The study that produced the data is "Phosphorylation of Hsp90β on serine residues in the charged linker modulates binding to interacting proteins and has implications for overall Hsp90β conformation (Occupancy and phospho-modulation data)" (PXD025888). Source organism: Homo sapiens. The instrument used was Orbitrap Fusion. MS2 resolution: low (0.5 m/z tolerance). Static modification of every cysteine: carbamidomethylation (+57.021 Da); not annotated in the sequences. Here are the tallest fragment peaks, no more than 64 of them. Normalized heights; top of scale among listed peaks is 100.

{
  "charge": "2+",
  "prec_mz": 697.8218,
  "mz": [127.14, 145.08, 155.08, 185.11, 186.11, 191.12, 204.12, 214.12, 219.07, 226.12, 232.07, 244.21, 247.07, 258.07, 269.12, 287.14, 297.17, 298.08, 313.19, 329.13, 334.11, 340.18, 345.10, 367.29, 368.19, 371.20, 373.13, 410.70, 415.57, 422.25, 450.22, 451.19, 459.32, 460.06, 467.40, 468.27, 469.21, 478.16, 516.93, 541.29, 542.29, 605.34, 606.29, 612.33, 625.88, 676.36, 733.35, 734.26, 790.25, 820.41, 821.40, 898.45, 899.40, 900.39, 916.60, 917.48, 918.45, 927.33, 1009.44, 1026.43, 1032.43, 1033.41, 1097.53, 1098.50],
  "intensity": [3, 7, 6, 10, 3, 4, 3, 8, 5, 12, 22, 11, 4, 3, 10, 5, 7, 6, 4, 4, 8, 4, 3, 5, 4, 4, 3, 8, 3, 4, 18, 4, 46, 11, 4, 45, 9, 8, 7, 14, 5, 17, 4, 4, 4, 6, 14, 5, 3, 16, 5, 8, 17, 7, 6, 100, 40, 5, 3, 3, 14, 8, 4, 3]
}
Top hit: SGSMDPSGAHPSVR[+10.0083] (99%)
Molecular formula: C49[13C]6H89N15[15N]4O21S
Precursor error: +0.5 ppm
Explained intensity: 71%
Bond coverage: 11 of 13
Protein match: KH domain-containing, RNA-binding, signal transduction-associated protein 1 (KHDRBS1, Q07666)
Residues: 18-31
Organism: Homo sapiens
Neutral mass: 1393.629 Da
Matched peaks: y1 at 185.11, y3 at 371.20, y4 at 468.27, y5 at 605.34, y6 at 676.36, y7 at 733.35, y7 2+ at 367.29, y8 at 820.41, y8 2+ at 410.70, y9 at 917.48, y9 2+ at 459.32, y10 at 1032.43, y10 2+ at 516.93, y12 2+ at 625.88, b2 at 145.08, b3 at 232.07, b5 at 478.16, b9 at 790.25, b10 at 927.33, b2-H2O at 127.14, b3-H2O at 214.12, b4-H2O at 345.10, b5-H2O at 460.06, a3 at 204.12, a10 or y9-H2O at 899.40, y4 isotope at 469.21, y5 isotope at 606.29, y7 isotope at 734.26, y8 isotope at 821.40, y9 isotope at 918.45, y10 isotope at 1033.41